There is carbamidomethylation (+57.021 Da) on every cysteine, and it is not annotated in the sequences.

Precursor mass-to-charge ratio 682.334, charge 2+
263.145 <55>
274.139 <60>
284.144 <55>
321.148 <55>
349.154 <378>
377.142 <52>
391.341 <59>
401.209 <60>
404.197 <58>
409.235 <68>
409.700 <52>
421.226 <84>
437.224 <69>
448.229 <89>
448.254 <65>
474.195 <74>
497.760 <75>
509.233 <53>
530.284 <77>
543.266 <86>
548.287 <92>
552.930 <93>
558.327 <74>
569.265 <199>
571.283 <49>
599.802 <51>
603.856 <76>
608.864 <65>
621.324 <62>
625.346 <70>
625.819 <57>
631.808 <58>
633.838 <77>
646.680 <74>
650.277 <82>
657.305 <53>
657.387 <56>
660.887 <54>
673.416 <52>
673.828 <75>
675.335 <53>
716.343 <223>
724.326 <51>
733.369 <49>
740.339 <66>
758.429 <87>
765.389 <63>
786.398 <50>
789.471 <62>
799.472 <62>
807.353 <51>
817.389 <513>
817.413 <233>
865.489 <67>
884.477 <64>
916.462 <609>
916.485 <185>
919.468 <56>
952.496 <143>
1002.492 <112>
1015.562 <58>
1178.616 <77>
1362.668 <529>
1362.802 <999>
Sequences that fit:
1) ANYVVTFCPHR: firm
Molecular formula: C61H90N18O16S | Cleavages seen: 7 of 10 | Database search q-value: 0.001 | Order not shown by the fragments: A1-N2, P9-R11
Identified fragments:
y7: 916.462
y6: 817.389
b3: 349.154
y5: 716.343
y4: 569.265
b4: 448.229
y9: 1178.616
p-NH3^2: 673.828
y3: 409.235

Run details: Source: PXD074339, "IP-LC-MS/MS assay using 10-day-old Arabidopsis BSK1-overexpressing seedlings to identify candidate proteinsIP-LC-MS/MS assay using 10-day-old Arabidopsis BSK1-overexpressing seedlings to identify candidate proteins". The analysed material came from Arabidopsis thaliana. Experimental condition: material: seedlings; time: 10 days; extract: anti-GFP immunoprecipitation. Digest: trypsin. Precursors were fragmented using CID; instrument: timsTOF Pro.